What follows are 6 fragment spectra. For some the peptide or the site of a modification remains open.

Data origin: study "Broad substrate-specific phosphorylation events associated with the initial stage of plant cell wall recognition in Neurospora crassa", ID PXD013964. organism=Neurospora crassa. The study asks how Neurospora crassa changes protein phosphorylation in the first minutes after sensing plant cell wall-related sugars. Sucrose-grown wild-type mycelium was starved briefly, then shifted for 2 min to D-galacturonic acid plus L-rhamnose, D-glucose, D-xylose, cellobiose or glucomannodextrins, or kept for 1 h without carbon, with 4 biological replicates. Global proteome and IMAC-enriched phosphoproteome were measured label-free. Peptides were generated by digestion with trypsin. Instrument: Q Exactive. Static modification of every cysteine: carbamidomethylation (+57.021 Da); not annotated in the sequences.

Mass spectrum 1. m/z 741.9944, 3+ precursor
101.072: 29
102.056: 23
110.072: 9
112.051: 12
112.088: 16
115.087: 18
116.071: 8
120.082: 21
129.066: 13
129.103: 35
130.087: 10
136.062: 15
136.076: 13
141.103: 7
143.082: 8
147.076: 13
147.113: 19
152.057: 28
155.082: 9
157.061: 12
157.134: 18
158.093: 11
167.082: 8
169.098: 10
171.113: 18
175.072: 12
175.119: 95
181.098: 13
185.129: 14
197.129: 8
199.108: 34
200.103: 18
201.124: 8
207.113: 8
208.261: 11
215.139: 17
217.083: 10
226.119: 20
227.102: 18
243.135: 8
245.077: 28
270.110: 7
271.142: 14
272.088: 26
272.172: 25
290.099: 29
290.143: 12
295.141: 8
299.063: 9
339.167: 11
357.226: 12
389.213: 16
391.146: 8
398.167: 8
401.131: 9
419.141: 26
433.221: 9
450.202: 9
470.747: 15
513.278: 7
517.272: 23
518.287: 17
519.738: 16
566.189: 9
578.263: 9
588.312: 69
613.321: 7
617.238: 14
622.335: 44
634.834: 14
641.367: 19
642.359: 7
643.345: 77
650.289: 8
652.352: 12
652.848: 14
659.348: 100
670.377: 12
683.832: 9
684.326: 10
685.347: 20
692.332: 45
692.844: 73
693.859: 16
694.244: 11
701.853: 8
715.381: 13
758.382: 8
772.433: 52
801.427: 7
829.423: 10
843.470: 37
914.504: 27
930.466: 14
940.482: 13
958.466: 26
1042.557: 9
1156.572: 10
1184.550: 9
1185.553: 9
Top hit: SSDEPTPTS(+79.97)AEQAALAAQVDR
Probability: 0.55
Alternatives: SSDEPTPT(+79.97)SAEQAALAAQVDR, probability 0.25; SSDEPT(+79.97)PTSAEQAALAAQVDR, probability 0.15
The doubt is over which residue is modified.
Labelled peaks (first sequence):
m/z 101.072: imm Q
m/z 102.056: imm E
m/z 112.088: imm R-NH3
m/z 147.076: a2
m/z 157.061: b2-H2O
m/z 158.093: y1-NH3
m/z 175.072: b2
m/z 175.119: y1
m/z 271.142: internal QAA
m/z 272.088: b3-H2O
m/z 290.099: b3
m/z 290.143: y2
m/z 389.213: y3
m/z 391.146: a4
m/z 401.131: b4-H2O
m/z 419.141: b4
m/z 513.278: y10-NH3^2+
m/z 517.272: y4
m/z 566.189: internal PTS(+79.97)AE
m/z 588.312: y5
m/z 613.321: y12-NH3^2+
m/z 617.238: b6
m/z 659.348: y6
m/z 694.244: internal PTS(+79.97)AEQ
m/z 772.433: y7
m/z 843.470: y8
m/z 914.504: y9
m/z 1042.557: y10

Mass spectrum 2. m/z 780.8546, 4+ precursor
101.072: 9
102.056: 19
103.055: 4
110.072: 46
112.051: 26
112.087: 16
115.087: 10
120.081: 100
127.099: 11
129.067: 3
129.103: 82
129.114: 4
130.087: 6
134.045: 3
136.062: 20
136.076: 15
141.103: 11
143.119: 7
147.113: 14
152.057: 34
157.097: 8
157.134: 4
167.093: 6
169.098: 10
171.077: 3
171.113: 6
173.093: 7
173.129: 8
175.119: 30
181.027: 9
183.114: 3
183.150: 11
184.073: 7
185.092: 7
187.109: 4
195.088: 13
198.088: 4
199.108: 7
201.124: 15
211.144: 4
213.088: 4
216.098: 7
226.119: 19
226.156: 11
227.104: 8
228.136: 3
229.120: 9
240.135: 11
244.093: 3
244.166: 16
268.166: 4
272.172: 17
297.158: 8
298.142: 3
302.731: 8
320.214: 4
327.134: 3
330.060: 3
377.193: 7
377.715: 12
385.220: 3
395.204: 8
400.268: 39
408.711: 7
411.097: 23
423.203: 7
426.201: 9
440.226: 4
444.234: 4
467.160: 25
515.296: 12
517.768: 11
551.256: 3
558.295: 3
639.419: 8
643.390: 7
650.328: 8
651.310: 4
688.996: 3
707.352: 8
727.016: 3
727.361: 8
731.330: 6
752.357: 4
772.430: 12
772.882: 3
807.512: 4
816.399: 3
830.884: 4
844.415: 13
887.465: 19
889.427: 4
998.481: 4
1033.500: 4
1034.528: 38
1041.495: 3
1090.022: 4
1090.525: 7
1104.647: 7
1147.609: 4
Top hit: IDGHQVGHPS(+79.97)GSFTEENTIFDEKDKPR
Probability: 0.40
Alternatives: IDGHQVGHPSGS(+79.97)FTEENTIFDEKDKPR, probability 0.35; IDGHQVGHPSGSFT(+79.97)EENTIFDEKDKPR, probability 0.15; IDGHQVGHPSGSFTEENT(+79.97)IFDEKDKPR, probability 0.05
The doubt is over which residue is modified.
Labelled peaks (first sequence):
m/z 101.072: imm Q
m/z 102.056: imm E
m/z 110.072: imm H
m/z 112.087: imm R-NH3
m/z 120.081: imm F
m/z 129.114: imm R
m/z 175.119: y1
m/z 201.124: a2
m/z 229.120: b2
m/z 272.172: y2
m/z 377.715: y6-H2O^2+
m/z 395.204: a4
m/z 400.268: y3
m/z 423.203: b4
m/z 444.234: y7^2+
m/z 515.296: y4
m/z 517.768: y8^2+
m/z 551.256: b5
m/z 643.390: y5
m/z 650.328: b6
m/z 651.310: b13-H3PO4^2+
m/z 707.352: b7
m/z 772.430: y6
m/z 830.884: b16-H3PO4^2+
m/z 844.415: b8
m/z 887.465: y7
m/z 998.481: y17-NH3^2+
m/z 1034.528: y8
m/z 1041.495: y18-H3PO4^2+
m/z 1090.022: y19-H3PO4^2+
m/z 1090.525: y19-H3PO4^2+ M+1
m/z 1147.609: y9

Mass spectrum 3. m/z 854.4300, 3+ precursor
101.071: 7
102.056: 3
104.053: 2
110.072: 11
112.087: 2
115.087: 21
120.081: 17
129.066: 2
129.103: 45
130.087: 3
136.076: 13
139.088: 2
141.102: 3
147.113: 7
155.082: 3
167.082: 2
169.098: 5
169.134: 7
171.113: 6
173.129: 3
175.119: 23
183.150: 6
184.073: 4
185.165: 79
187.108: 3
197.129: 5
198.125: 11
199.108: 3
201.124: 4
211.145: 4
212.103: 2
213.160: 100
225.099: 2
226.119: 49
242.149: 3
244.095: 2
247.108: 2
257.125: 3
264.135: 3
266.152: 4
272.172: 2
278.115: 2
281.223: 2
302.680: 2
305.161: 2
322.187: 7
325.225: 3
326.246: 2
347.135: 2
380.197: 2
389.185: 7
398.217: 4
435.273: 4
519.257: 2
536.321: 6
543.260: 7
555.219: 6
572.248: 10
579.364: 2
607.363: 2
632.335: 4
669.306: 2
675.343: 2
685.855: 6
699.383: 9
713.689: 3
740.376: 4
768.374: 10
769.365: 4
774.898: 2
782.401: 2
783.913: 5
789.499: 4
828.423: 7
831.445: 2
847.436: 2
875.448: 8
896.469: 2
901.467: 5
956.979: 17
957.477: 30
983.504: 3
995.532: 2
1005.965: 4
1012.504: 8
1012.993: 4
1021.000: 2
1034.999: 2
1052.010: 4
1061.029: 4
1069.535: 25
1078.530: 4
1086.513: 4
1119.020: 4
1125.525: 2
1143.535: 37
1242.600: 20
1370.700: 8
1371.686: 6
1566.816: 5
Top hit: VLIPQYGGS(+79.97)PVKVGEEEYTLFR
Probability: 0.99
Labelled peaks:
m/z 101.071: imm Q
m/z 102.056: imm E
m/z 112.087: imm R-NH3
m/z 120.081: imm F
m/z 136.076: imm Y
m/z 169.134: internal PV-CO
m/z 175.119: y1
m/z 183.150: internal IP-CO
m/z 185.165: a2
m/z 197.129: internal PV
m/z 198.125: internal PQ-CO
m/z 211.145: internal IP
m/z 213.160: b2
m/z 226.119: internal PQ
m/z 278.115: internal YGG
m/z 305.161: y2-NH3
m/z 322.187: y2
m/z 325.225: internal PVK
m/z 326.246: b3
m/z 389.185: internal PQY
m/z 435.273: y3
m/z 536.321: y4
m/z 685.855: y11^2+
m/z 699.383: y5
m/z 783.913: y13^2+
m/z 828.423: y6
m/z 875.448: y16-H3PO4^2+
m/z 956.979: y17-H3PO4^2+
m/z 957.477: y7
m/z 1005.965: y17^2+
m/z 1021.000: y18-H3PO4^2+
m/z 1069.535: y19-H3PO4^2+
m/z 1086.513: y8
m/z 1125.525: y9-H2O
m/z 1143.535: y9
m/z 1242.600: y10
m/z 1370.700: y11
m/z 1566.816: y13

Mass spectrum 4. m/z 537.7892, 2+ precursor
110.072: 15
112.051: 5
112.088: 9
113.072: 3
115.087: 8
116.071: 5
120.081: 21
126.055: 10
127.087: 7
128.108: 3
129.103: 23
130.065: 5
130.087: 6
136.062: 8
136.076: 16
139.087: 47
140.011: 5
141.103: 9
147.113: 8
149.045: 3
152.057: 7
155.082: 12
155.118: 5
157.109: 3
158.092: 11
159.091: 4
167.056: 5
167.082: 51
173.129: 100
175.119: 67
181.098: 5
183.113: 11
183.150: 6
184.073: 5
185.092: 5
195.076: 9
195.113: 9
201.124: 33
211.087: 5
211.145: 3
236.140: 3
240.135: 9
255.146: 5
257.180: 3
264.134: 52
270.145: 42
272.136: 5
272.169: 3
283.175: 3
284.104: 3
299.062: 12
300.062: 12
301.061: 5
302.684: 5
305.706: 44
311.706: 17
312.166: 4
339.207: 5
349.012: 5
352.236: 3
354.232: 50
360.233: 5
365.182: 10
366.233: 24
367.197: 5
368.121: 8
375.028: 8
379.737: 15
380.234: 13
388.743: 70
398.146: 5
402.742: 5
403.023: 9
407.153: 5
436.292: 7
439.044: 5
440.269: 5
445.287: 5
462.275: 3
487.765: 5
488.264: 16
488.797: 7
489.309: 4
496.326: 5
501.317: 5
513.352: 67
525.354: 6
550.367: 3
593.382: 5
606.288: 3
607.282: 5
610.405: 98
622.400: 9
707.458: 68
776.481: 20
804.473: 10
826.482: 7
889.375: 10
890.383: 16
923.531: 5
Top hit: SIS(+79.97)PPPLKR
Probability: 0.99
Labelled peaks:
m/z 112.088: imm R-NH3
m/z 157.109: y1-H2O
m/z 158.092: y1-NH3
m/z 173.129: a2
m/z 175.119: y1
m/z 183.113: b2-H2O
m/z 183.150: internal PL-CO
m/z 195.113: internal PP
m/z 201.124: b2
m/z 211.145: internal PL
m/z 257.180: y4^2+
m/z 270.145: b3-H3PO4
m/z 305.706: y5^2+
m/z 354.232: y6^2+
m/z 367.197: b4-H3PO4
m/z 368.121: b3
m/z 388.743: y7-H3PO4^2+
m/z 436.292: internal PPLK
m/z 445.287: y8-H3PO4^2+
m/z 488.797: prec-H3PO4^2+
m/z 496.326: y4-NH3
m/z 513.352: y4
m/z 593.382: y5-NH3
m/z 610.405: y5
m/z 707.458: y6
m/z 776.481: y7-H3PO4

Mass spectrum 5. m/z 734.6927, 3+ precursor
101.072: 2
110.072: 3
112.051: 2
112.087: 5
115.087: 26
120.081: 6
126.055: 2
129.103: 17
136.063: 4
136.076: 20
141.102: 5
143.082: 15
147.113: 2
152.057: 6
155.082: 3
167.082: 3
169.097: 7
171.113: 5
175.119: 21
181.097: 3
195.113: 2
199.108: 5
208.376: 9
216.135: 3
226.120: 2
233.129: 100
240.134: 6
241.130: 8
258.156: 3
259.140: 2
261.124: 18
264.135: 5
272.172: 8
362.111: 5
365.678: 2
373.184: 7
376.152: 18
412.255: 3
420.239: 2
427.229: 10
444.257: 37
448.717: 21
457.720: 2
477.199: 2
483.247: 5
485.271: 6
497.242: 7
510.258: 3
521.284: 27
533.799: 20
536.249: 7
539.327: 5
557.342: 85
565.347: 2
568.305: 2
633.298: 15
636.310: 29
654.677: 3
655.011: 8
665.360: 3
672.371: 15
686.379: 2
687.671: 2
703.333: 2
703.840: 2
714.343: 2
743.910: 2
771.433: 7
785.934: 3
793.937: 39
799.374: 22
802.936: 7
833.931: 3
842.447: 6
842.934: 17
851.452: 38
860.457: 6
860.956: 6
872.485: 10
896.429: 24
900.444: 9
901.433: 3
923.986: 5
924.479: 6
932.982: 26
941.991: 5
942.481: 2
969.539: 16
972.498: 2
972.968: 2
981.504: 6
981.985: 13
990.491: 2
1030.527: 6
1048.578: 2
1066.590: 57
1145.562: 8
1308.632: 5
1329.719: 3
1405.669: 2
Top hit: AAPYDTRPPS(+79.97)PPTVDIPATR
Probability: 0.98
Labelled peaks:
m/z 112.087: imm R-NH3
m/z 115.087: a2
m/z 136.076: imm Y
m/z 141.102: internal AP-CO
m/z 143.082: b2
m/z 169.097: internal AP
m/z 171.113: internal PT-CO
m/z 175.119: y1
m/z 181.097: internal PT-H2O
m/z 195.113: internal PP
m/z 199.108: internal PT
m/z 233.129: internal PY-CO
m/z 240.134: b3
m/z 258.156: y2-H2O
m/z 259.140: y2-NH3
m/z 261.124: internal PY
m/z 362.111: internal PPS(+79.97)
m/z 373.184: internal DTR
m/z 376.152: internal PYD
m/z 427.229: y4-NH3
m/z 444.257: y4
m/z 477.199: internal PYDT
m/z 485.271: y9^2+
m/z 510.258: internal PPTVD
m/z 533.799: y10^2+
m/z 536.249: internal YDTR
m/z 539.327: y5-H2O
m/z 557.342: y5
m/z 568.305: y11-H3PO4^2+
m/z 633.298: internal PYDTR
m/z 665.360: y13-H3PO4^2+
m/z 672.371: y6
m/z 714.343: y13^2+
m/z 771.433: y7
m/z 793.937: y15-H3PO4^2+
m/z 833.931: y15-H2O^2+
m/z 842.934: y15^2+
m/z 851.452: y16-H3PO4^2+
m/z 872.485: y8
m/z 900.444: y16^2+
m/z 932.982: y17-H3PO4^2+
m/z 969.539: y9
m/z 972.968: y17-H2O^2+
m/z 981.504: y18-H3PO4^2+
m/z 981.985: y17^2+
m/z 1048.578: y10-H2O
m/z 1066.590: y10
m/z 1329.719: y13-H3PO4

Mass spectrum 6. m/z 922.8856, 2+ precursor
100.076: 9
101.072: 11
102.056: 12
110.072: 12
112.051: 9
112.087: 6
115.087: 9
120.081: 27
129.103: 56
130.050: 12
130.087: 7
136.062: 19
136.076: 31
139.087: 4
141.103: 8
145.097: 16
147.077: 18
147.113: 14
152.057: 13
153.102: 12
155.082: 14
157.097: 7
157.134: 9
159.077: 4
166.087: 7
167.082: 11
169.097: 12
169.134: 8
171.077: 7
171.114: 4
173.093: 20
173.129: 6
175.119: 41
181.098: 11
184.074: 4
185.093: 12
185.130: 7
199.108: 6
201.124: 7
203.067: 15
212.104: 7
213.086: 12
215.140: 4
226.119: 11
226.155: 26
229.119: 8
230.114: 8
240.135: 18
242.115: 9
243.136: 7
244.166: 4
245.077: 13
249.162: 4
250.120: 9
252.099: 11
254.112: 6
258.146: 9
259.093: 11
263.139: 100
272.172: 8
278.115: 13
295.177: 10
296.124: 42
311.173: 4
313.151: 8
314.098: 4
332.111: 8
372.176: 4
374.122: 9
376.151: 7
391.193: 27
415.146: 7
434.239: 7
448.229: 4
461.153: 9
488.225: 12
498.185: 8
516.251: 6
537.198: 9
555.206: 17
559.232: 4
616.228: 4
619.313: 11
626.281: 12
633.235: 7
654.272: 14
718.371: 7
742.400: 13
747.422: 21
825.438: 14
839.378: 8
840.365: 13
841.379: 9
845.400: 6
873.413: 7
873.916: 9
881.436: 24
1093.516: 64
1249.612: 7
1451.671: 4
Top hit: T(+79.97)PDSDGVPDYVLDSER
Probability: 0.85
Alternatives: TPDS(+79.97)DGVPDYVLDSER, probability 0.15
The doubt is over which residue is modified.
Labelled peaks (first sequence):
m/z 102.056: imm E
m/z 112.087: imm R-NH3
m/z 136.076: imm Y
m/z 175.119: y1
m/z 181.098: b2-H3PO4
m/z 296.124: b3-H3PO4
m/z 314.098: internal DSE-H2O
m/z 332.111: internal DSE
m/z 376.151: internal PDY
m/z 391.193: y3
m/z 415.146: internal PDSD
m/z 498.185: b5-H3PO4
m/z 555.206: b6-H3PO4
m/z 619.313: y5
m/z 654.272: b7-H3PO4
m/z 718.371: y6
m/z 881.436: y7
m/z 1093.516: y9
m/z 1249.612: y11
m/z 1451.671: y13